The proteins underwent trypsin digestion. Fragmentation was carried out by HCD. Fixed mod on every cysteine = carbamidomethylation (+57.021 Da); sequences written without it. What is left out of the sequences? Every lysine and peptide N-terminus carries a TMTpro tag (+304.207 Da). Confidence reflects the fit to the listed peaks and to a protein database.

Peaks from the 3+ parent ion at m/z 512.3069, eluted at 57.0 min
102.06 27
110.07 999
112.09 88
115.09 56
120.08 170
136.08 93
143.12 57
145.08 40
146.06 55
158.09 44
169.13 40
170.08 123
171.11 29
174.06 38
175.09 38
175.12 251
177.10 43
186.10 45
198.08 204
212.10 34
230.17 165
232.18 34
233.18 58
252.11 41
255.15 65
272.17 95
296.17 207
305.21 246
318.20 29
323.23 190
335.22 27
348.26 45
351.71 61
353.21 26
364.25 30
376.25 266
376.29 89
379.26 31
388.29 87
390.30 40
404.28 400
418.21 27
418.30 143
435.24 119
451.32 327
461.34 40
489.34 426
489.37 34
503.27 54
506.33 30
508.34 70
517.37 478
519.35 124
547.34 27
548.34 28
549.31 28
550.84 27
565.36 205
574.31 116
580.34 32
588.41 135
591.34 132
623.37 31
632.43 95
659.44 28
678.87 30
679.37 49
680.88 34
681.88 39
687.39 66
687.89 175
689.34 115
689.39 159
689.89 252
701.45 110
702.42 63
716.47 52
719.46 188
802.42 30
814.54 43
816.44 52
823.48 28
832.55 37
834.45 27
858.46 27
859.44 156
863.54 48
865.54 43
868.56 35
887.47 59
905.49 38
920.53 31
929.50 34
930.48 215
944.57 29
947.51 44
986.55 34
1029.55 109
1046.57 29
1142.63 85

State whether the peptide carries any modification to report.
No.

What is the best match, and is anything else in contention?
ALVAGIDRYPR
Probability correct: 0.99

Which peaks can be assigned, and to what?
112.09 is immonium R-NH3, 136.08 is immonium Y, 158.09 is y1-NH3+, 175.12 is y1+, 255.15 is y2-NH3+, 272.17 is y2+, 296.17 is y4++, 305.21 is whole tag, 348.26 is a1+, 376.25 is b1+, 418.21 is y3-NH3+, 435.24 is y3+, 461.34 is a2+, 489.34 is b2+, 550.84 is b8++, 574.31 is y4-NH3+, 580.34 is y10++, 588.41 is b3+, 591.34 is y4+, 623.37 is b9-H2O++, 659.44 is b4+, 689.34 is y5-NH3+, 716.47 is b5+, 802.42 is y6-NH3+, 858.46 is y7-H2O+, 859.44 is y7-NH3+, 929.50 is y8-H2O+, 930.48 is y8-NH3+, 944.57 is b7+, 947.51 is y8+, 1029.55 is y9-NH3+, 1046.57 is y9+, 1142.63 is y10-NH3+

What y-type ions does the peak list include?
y1, y2, y3, y4, y8, y9 and y10.

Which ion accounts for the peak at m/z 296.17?
The signal at m/z 296.17 is annotated y4++: the last 4 residues (RYPR), charge 2+.